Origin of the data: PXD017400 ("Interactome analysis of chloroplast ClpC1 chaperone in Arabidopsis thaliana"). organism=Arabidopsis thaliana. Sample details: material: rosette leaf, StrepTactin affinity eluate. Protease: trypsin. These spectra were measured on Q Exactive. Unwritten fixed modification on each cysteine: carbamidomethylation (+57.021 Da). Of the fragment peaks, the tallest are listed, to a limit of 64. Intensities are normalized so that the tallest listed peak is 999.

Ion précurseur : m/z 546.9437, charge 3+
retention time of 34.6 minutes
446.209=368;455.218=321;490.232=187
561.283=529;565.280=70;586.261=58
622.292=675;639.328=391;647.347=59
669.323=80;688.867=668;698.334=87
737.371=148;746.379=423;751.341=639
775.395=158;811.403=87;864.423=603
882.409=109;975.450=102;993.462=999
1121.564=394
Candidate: FDVGVKEIEGW[+31.9898]TAR [85%]
Mods: dioxidation on W11
Calculated monoisotopic mass: 1637.8049 Da
Error: +2.6 ppm
Share of listed intensity explained: 81%
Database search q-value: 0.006
Neutral mass: 1637.809 Da
Peak annotations: y8 (993.462) | y5 (622.292) | y12(2+) (688.867) | y6 (751.341) | y7 (864.423) | y9(2+) (561.283) | y13(2+) (746.379) | y9 (1121.564) | y11(2+) (639.328) | b7 (775.395) | y13-H2O(2+) (737.371) | y8-H2O (975.450) | y4 (565.280)